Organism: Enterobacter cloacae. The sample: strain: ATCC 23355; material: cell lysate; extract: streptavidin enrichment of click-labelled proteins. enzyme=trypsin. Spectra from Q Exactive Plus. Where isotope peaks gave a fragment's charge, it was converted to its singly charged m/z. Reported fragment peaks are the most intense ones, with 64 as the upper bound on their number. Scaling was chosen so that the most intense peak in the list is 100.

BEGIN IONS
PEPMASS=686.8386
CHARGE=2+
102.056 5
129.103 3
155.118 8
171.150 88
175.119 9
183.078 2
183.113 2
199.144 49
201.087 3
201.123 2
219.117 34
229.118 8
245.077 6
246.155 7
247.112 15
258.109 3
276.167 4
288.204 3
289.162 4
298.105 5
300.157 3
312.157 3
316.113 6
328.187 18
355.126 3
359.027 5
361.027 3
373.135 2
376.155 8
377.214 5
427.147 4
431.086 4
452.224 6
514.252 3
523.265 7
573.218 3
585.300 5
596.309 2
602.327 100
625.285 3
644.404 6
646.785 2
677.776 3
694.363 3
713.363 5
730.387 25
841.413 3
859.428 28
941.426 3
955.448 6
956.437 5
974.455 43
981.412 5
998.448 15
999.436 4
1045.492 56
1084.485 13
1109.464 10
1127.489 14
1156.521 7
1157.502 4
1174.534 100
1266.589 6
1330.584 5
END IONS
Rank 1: VVEADEQPQTTR
Certainty: 0.99
Modifications: none; Chemical formula: C56H93N17O23; Monoisotopic mass: 1371.6630 Da; Error: -0.3 ppm; Order not shown by the fragments: P8-Q9
What each peak is:
ion	m/z
y10	1174.534
y5	602.327
a2	171.150
y9	1045.492
b2	199.144
y8	974.455
y7	859.428
y6	730.387
b3	328.187
y1	175.119
int VE	229.118
y10-H2O	1156.521
int EAD	316.113
int DE	245.077
y3	377.214
y5-NH3	585.300
y8-H2O	956.437
int EAD-H2O	298.105
y6-NH3	713.363
imm(E)	102.056
y10-NH3	1157.502
y2	276.167
b5	514.252
int EA	201.087
int EQ	258.109
int VEA	300.157
y7-H2O	841.413
int DEQ-H2O	355.126
b6-H2O	625.285
int DEQ	373.135
int VE-CO	201.123
int EA-H2O	183.078